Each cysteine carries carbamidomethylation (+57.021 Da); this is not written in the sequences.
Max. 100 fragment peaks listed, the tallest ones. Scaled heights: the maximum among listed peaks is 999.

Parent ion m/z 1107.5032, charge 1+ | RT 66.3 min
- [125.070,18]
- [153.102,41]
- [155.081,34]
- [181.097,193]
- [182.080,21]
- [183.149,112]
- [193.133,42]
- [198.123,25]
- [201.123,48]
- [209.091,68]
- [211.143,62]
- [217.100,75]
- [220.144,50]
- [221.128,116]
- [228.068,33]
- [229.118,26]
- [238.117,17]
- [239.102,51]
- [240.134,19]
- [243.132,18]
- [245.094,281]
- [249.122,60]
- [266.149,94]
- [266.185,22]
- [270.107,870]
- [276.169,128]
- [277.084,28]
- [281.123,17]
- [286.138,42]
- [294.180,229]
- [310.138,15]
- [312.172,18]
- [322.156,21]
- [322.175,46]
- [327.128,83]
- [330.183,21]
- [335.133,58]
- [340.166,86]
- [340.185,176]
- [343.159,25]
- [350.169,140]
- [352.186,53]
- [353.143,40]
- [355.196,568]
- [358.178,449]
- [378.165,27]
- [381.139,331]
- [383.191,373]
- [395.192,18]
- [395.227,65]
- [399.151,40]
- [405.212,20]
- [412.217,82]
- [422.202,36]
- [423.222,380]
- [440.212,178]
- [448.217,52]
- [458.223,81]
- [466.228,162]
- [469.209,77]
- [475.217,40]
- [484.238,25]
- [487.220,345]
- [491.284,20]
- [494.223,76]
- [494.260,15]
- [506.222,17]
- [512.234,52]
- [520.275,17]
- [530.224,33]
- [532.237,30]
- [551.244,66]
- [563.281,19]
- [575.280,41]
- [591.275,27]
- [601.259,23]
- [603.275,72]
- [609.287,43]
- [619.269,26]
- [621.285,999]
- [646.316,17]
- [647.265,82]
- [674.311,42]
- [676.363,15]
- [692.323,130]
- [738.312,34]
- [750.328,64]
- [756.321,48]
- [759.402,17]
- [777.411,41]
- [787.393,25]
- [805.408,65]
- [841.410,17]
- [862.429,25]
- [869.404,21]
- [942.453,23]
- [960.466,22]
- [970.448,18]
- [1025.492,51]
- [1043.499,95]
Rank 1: M[+15.9949]PIEPGDIGY
Confidence: very strong
Modifications: oxidation on M1
Formula: C49H74N10O17S
Monoisotopic mass: 1106.4954 Da
Error: +0.5 ppm
Share of listed intensity explained: 59%
Backbone bonds with an ion: 7 of 9
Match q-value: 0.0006
Protein: Bombesin receptor-activated protein C6orf89 (C6orf89, Q6UWU4)
Residues: 309-318
Precursor neutral mass: 1106.496 Da
Assignments: 621.29 = y6; 270.11 = int(PGD); 358.18 = b3; 423.22 = b4-CH4SO; 383.19 = int(PGDI); 487.22 = b4; 245.09 = b2; 294.18 = b3-CH4SO; 181.10 = b2-CH4SO; 440.21 = int(PGDIG); 340.19 = int(PIE); 692.32 = b7-CH4SO; 1043.50 = precursor-CH4SO; 217.10 = a2; 603.28 = y6-H2O; 805.41 = b8-CH4SO; 750.33 = y7; 352.19 = y3; 239.10 = y2; 756.32 = b7; 322.18 = int(PIE-H2O); 609.29 = int(PIEPGD); 286.14 = int(GDI); 399.15 = int(EPGD); 738.31 = b7-H2O; 862.43 = b9-CH4SO; 343.16 = int(GDIG); 942.45 = y9-H2O; 960.47 = y9; 869.40 = b8; 182.08 = y1; 330.18 = a3; 841.41 = a8; 520.28 = b5-CH4SO; 506.22 = y5-H2O; 494.26 = int(PIEPG)

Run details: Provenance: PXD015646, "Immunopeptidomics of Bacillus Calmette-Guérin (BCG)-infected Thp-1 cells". Conditions of this sample: organism: Homo sapiens infected with Mycobacterium bovis BCG; strain: THP-1; material: macrophage-like cells (PMA-differentiated); treatment: infection with BCG-GFP; extract: HLA class I-bound peptides (W6/32 immunoprecipitation); fraction: pooled even HPLC fractions. Enzyme: none (no digestion step). Instrument: Orbitrap Fusion Lumos.